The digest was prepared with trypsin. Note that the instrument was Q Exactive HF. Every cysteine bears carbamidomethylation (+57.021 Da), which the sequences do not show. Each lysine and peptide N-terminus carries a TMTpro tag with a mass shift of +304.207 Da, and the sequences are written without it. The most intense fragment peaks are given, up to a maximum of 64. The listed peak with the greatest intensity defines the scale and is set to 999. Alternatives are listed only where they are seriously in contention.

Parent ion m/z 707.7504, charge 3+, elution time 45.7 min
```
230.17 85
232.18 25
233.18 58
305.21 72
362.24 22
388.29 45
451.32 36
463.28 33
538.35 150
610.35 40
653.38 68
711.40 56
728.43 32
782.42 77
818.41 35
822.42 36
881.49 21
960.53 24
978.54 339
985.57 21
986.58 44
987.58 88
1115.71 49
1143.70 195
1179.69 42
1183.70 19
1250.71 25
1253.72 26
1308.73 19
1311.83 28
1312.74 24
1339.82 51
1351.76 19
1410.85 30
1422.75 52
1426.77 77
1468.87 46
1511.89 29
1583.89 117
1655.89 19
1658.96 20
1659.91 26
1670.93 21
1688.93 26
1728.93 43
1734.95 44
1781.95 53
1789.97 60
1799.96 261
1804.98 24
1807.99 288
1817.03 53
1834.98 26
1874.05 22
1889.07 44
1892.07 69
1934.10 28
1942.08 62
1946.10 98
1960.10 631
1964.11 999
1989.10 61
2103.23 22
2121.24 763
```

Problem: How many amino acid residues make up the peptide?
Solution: A total of 11 residues.

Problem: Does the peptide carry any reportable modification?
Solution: No, none to report.

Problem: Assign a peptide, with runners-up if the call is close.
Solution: GTFTKPVEDSK 99%

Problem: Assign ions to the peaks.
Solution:
305.21: cleaved tag
362.24: b1
451.32: y1
463.28: b2
538.35: y2
610.35: b3
653.38: y3
711.40: b4
782.42: y4
881.49: y5
960.53: y6-18
978.54: y6
1115.71: a5
1143.70: b5
1311.83: a7
1339.82: b7
1410.85: y7
1468.87: b8
1511.89: y8
1583.89: b9
1658.96: y9
1670.93: b10
2121.24: precursor

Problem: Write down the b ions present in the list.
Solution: b1, b2, b3, b4, b5, b7, b8, b9 and b10.

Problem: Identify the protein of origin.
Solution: NADH:ubiquinone oxidoreductase subunit V3 (Ndufv3, G3V644), residues 221 to 231.

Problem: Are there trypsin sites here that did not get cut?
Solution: None.

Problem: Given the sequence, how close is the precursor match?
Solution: Since the calculated m/z is 707.7506, the error works out to -0.3 ppm.